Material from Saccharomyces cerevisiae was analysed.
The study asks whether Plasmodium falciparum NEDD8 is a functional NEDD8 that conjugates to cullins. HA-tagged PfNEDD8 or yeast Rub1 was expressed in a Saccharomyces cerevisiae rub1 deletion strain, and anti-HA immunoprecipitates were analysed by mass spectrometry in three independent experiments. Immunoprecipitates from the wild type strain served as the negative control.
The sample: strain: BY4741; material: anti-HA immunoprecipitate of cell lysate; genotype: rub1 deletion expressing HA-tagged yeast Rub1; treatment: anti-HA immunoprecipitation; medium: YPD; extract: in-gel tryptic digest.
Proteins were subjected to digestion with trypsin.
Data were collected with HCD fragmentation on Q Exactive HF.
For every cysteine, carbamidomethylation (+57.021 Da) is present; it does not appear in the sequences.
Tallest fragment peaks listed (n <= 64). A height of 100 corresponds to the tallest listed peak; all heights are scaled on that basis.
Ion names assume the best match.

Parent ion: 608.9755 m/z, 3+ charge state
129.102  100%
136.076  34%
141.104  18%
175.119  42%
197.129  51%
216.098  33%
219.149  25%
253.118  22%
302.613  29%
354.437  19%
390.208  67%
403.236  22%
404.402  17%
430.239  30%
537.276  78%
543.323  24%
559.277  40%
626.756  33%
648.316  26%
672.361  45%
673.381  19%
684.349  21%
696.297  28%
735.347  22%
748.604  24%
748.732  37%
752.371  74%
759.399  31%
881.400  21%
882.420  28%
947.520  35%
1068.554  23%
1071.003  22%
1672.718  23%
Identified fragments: 175.119: y1, 216.098: internal-SAG, 390.208: y4, 537.276: y5, 735.347: y7-NH3, 752.371: y7, 881.400: y8
Call: AASAKIESSVESQFSAGR, probability 90%
PTMs: none
Calculated monoisotopic mass: 1823.9014 Da
Precursor error: +1.8 ppm
Backbone bonds with an ion: 5 of 17
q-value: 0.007
Source protein: Small ribosomal subunit protein eS8A (RPS8A, P0CX39)
Position in protein: 147-164
Order not fixed by the main ion series: A1-V10, S12-Q13, S15-G17